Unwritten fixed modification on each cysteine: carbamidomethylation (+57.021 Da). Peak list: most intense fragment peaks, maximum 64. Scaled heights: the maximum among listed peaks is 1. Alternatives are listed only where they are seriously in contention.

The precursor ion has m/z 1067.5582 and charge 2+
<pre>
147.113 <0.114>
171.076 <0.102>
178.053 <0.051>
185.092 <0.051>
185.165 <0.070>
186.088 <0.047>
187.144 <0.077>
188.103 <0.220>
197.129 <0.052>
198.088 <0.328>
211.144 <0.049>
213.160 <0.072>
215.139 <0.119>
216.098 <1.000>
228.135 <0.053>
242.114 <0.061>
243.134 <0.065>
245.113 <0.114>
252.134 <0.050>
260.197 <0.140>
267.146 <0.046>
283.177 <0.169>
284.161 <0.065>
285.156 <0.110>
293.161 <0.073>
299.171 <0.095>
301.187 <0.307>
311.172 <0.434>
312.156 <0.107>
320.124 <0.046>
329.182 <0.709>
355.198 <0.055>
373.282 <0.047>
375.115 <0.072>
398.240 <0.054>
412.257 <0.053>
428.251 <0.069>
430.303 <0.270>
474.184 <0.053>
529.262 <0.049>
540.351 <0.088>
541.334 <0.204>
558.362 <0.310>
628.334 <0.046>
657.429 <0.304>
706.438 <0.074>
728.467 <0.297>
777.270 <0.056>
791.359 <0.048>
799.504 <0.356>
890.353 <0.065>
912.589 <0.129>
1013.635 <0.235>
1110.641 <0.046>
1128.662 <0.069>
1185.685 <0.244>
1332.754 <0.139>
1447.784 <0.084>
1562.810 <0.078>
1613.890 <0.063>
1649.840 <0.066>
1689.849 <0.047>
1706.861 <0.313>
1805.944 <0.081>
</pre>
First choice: NTLVGSDDFGDTLAAVQGLLK [secure, 99%]
Modifications: none | Molecular formula: C93H152N24O33 | Mass error: +3.0 ppm | Share of listed intensity explained: 83% | Cleavages seen: 19 of 20 | Order not shown by the fragments: N1-T2
Fragment assignments: y1 = 147.113 | y2 = 260.197 | y3 = 373.282 | y4 = 430.303 | y5 = 558.362 | y6 = 657.429 | y7 = 728.467 | y8 = 799.504 | y9 = 912.589 | y10 = 1013.635 | y11 = 1128.662 | y12 = 1185.685 | y13 = 1332.754 | y14 = 1447.784 | y15 = 1562.810 | y16 = 1649.840 | y17 = 1706.861 | y18 = 1805.944 | b2 = 216.098 | b3 = 329.182 | b4 = 428.251 | y5-NH3 = 541.334 | y17-NH3 = 1689.849 | b2-H2O = 198.088 | b3-H2O = 311.172 | b3-NH3 = 312.156 | a2 = 188.103 | a3 = 301.187 | int. LV-CO = 185.165 | int. QG = 186.088 | int. TL-CO = 187.144 | int. TL-H2O = 197.129 | int. LV = 213.160 | int. TL = 215.139 | int. VQ = 228.135 | int. VQG = 285.156 | int. AVQ = 299.171 | int. DFG = 320.124 | int. GSDD = 375.115 | int. VQGL = 398.240 | int. QGLL = 412.257

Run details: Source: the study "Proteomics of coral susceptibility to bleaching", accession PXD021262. Sample conditions: organism: Montipora capitata; material: coral tissue and skeletal matrix. The proteins underwent trypsin digestion. The measurements used Q Exactive as the mass spectrometer and HCD for fragmentation.